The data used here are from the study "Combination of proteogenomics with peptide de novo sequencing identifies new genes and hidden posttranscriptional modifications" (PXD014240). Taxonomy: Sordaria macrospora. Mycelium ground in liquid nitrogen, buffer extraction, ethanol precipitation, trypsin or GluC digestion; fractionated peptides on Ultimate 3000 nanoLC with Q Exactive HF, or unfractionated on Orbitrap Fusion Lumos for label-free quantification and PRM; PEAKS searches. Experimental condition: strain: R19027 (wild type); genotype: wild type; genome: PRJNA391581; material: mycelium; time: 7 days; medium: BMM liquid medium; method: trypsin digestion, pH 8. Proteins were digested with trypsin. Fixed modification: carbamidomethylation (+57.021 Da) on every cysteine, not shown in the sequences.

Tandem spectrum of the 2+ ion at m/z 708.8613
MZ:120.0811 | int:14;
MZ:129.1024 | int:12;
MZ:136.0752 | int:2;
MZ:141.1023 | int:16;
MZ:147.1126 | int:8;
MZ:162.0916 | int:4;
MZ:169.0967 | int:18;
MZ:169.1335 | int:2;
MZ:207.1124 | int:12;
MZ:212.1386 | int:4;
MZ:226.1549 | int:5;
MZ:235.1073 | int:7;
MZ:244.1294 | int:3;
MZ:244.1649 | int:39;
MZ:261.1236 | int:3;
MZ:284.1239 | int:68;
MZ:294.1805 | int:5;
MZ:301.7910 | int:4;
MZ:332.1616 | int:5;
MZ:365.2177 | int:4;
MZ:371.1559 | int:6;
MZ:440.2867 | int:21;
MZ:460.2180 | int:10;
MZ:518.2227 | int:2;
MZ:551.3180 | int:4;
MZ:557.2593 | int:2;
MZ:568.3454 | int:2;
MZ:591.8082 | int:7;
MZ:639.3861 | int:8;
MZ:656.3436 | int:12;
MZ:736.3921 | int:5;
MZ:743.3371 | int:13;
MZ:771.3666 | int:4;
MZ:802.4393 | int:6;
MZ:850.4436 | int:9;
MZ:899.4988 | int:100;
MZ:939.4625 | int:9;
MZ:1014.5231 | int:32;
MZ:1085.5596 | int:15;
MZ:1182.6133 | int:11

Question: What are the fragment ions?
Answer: imm. F at 120.0811; y1-H2O at 129.1024; imm. Y at 136.0752; int PA-CO at 141.1023; y1 at 147.1126; int PA at 169.0967; a2 at 207.1124; y2-H2O at 226.1549; b2 at 235.1073; y2 at 244.1649; int PY at 261.1236; int PAD at 284.1239; int PVP at 294.1805; b3 at 332.1616; int SPAD at 371.1559; y4 at 440.2867; int PYAQ at 460.2180; b5 at 518.2227; y5-NH3 at 551.3180; y5 at 568.3454; y11++ at 591.8082; y6 at 639.3861; int PYAQPV at 656.3436; y7 at 802.4393; y8 at 899.4988; y9 at 1014.5231; y10 at 1085.5596; y11 at 1182.6133

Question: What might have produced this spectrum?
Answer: FSPADPYAQPVPK
P(correct): 99%